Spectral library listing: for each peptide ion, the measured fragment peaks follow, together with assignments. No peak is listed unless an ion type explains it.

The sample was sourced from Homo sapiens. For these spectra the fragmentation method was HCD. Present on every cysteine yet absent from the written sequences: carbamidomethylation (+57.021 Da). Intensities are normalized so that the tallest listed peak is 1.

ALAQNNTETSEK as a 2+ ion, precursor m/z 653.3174
101.07|0.08 "immonium Q"
129.10|0.11 "y1-18"
147.11|0.08 "y1"
157.13|1.00 "a2"
185.13|0.78 "b2"
200.10|0.24 "int. AQ"
256.17|0.09 "b3"
446.22|0.07 "y4-18"
464.24|0.15 "y4"
593.28|0.14 "y5"
694.33|0.15 "y6"
808.37|0.27 "y7"
922.41|0.86 "y8"
1033.45|0.36 "y9-17"
1050.47|0.12 "y9"
1121.51|0.52 "y10"
Assignment confidence: near certain, 99%

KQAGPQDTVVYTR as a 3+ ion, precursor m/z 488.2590
120.08|0.05 "b2-18^2"
173.13|0.03 "int. TV-28"
175.12|0.14 "y1"
201.12|0.03 "int. TV"
226.12|0.04 "int. PQ"
239.15|0.03 "b2-18"
259.14|0.05 "y2-17"
269.65|0.04 "y4^2"
276.16|0.04 "y2"
328.20|0.04 "b3"
368.19|0.03 "b4-17"
385.22|0.13 "b4"
404.70|0.05 "b8-18^2"
413.71|0.15 "b8^2"
422.21|0.04 "y3-17"
439.23|0.46 "y3"
482.58|0.04 "p-17^3"
538.30|1.00 "y4"
610.33|0.06 "b6"
637.37|0.30 "y5"
725.36|0.08 "b7"
738.41|0.05 "y6"
808.39|0.07 "b8-18"
826.40|0.15 "b8"
853.44|0.11 "y7"
925.47|0.04 "b9"
Assignment confidence: near certain, 99%

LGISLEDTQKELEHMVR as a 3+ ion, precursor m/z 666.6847
110.07|0.11 "immonium H"
143.12|0.12 "a2"
171.11|0.19 "b2"
175.12|0.12 "y1"
274.19|0.07 "y2"
542.29|0.21 "y4"
635.83|0.28 "y10^2"
671.33|0.18 "y5"
748.87|0.19 "y12-18^2"
757.87|0.27 "y12^2"
784.41|0.10 "y6"
814.41|0.10 "y13^2"
857.93|1.00 "y14^2"
913.46|0.29 "y7"
942.98|0.46 "y16^2"
1041.55|0.11 "y8"
Assignment confidence: near certain, 99%

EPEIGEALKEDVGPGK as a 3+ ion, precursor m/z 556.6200
102.06|0.48 "a1"
129.10|1.00 "y1-18"
130.09|0.30 "y1-17"
147.11|0.39 "y1"
187.11|0.25 "y2-17"
204.14|0.13 "y2"
209.09|0.39 "b2-18"
258.11|0.21 "int. GEA"
301.19|0.16 "y3"
338.13|0.44 "b3-18"
358.21|0.21 "y4"
457.28|0.18 "y5"
507.29|0.16 "y10^2"
600.32|0.75 "y12^2"
656.86|0.20 "y13^2"
701.35|0.16 "y7"
712.38|0.22 "y14-18^2"
721.38|0.11 "y14^2"
829.44|0.20 "y8"
Assignment confidence: near certain, 99%

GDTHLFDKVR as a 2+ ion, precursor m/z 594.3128
110.07|0.38 "immonium H"
120.08|0.01 "immonium F"
158.09|0.01 "y1-17"
173.06|0.02 "b2"
175.12|0.30 "y1"
211.12|0.09 "int. TH-28"
221.10|0.02 "int. TH-18"
223.16|0.07 "int. HL-28"
239.11|0.22 "int. TH"
251.15|0.12 "int. HL"
274.19|0.07 "y2"
352.20|0.08 "int. THL"
383.17|0.24 "a4"
385.26|0.02 "y3-17"
393.15|0.12 "b4-18"
402.28|0.54 "y3"
411.16|0.34 "b4"
457.76|0.44 "y7^2"
496.25|0.18 "a5"
506.24|0.04 "b5-18"
508.29|0.53 "y8^2"
517.31|0.21 "y4"
524.25|0.27 "b5"
557.29|0.02 "y9-17^2"
565.80|0.03 "y9^2"
585.30|0.18 "p-18^2"
647.35|0.04 "y5-17"
664.38|1.00 "y5"
760.44|0.07 "y6-17"
777.46|0.98 "y6"
786.34|0.11 "b7"
914.53|0.17 "y7"
1013.51|0.03 "b9"
Assignment confidence: near certain, 99%